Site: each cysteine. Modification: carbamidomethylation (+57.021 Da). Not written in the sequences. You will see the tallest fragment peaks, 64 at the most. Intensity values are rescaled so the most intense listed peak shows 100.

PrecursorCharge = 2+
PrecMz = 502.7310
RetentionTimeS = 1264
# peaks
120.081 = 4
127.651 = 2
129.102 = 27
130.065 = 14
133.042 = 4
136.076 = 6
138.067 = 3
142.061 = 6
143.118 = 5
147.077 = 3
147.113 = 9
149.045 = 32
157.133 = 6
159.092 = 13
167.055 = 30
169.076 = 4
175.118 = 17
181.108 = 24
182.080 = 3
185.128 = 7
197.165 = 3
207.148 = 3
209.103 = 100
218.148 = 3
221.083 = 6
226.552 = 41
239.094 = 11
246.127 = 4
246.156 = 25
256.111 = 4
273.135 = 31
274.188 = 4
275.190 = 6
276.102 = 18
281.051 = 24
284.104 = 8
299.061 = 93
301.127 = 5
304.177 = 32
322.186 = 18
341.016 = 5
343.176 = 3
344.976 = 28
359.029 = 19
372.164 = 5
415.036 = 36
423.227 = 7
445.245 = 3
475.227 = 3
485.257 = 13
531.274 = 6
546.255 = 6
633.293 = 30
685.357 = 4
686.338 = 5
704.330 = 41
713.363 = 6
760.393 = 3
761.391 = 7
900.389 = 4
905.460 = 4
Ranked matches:
* NWASANDAR | very strong, 99%
Modified residues: none; Calculated monoisotopic mass: 1003.4472 Da; Precursor mass error: +0.3 ppm; Share of listed intensity explained: 21%; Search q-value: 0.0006; Source protein: Phosphotransferase (CBS1_00655, A0AAE5XC92); Organism: Fervidobacterium changbaicum; Measured neutral mass: 1003.447 Da; Cleavage: one end was not made by the enzyme
Identified fragments:
704.330 → y7
273.135 → a2
633.293 → y6
246.156 → y2
175.118 → y1
159.092 → imm(W)
284.104 → b2-17
546.255 → y5
301.127 → b2
372.164 → b3
475.227 → y4
343.176 → y3-18

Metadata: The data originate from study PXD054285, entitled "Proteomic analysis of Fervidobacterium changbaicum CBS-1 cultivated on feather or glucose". Sample from Fervidobacterium changbaicum. Conditions of this sample: strain: CBS-1; genome: CP026721. The protein sample was treated with trypsin for digestion. Instrument used: Orbitrap Exploris 480.